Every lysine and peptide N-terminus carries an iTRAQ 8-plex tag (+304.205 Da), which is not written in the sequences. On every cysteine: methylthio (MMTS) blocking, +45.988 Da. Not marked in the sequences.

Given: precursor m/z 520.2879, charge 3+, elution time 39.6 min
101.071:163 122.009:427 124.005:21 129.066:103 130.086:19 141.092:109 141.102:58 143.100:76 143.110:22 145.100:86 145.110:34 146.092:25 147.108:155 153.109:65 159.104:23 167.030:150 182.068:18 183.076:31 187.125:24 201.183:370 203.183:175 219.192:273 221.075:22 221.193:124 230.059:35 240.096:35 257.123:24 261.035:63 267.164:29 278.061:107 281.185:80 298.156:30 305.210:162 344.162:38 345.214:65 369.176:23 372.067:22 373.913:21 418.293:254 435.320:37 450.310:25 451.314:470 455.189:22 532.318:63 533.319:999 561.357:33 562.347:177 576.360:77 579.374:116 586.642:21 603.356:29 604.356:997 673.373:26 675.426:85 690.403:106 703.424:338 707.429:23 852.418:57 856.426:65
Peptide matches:
1) LDAVCQQK	99%
PTMs: only the fixed ones | Explained intensity: 58% | Bonds covered: 7 of 7 | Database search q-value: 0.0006 | Observed mass: 1557.842 Da
Interpreted peaks:
101.071 163 immonium Q
122.009 427 unknown
124.005 21 unknown
129.066 103 unknown
130.086 19 unknown
141.092 109 unknown
141.102 58 unknown
143.100 76 unknown
143.110 22 unknown
145.100 86 unknown
145.110 34 unknown
146.092 25 unknown
147.108 155 unknown
153.109 65 unknown
159.104 23 unknown
167.030 150 unknown
182.068 18 unknown
183.076 31 unknown
187.125 24 unknown
201.183 370 unknown
203.183 175 unknown
219.192 273 unknown
221.075 22 unknown
221.193 124 unknown
230.059 35 unknown
240.096 35 unknown
257.123 24 int QQ
261.035 63 unknown
267.164 29 unknown
278.061 107 int CQ
281.185 80 unknown
298.156 30 unknown
305.210 162 cleaved tag
344.162 38 unknown
345.214 65 unknown
369.176 23 unknown
372.067 22 unknown
373.913 21 unknown
418.293 254 b1
435.320 37 unknown
450.310 25 unknown
451.314 470 y1
455.189 22 unknown
532.318 63 unknown
533.319 999 b2
561.357 33 unknown
562.347 177 y2-17
576.360 77 a3
579.374 116 y2
586.642 21 unknown
603.356 29 unknown
604.356 997 b3
673.373 26 unknown
675.426 85 a4
690.403 106 y3-17
703.424 338 b4
707.429 23 y3
852.418 57 b5
856.426 65 y4

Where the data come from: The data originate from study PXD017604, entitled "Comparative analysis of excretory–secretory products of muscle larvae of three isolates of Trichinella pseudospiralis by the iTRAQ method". The specimen is from Trichinella pseudospiralis. Excretory-secretory products of muscle larvae from three geographic isolates of Trichinella pseudospiralis (Russia, USA, Australia) were compared by iTRAQ-based quantitative proteomics. Each isolate was labelled with two iTRAQ channels, and all six were pooled, so every run holds all isolates. Experimental condition: material: excretory-secretory products of muscle larvae; time: muscle larva stage; isolates mixed: USA, Australia, Russia (2 channels each). Digestion of the proteins employed trypsin. Acquired on Q Exactive.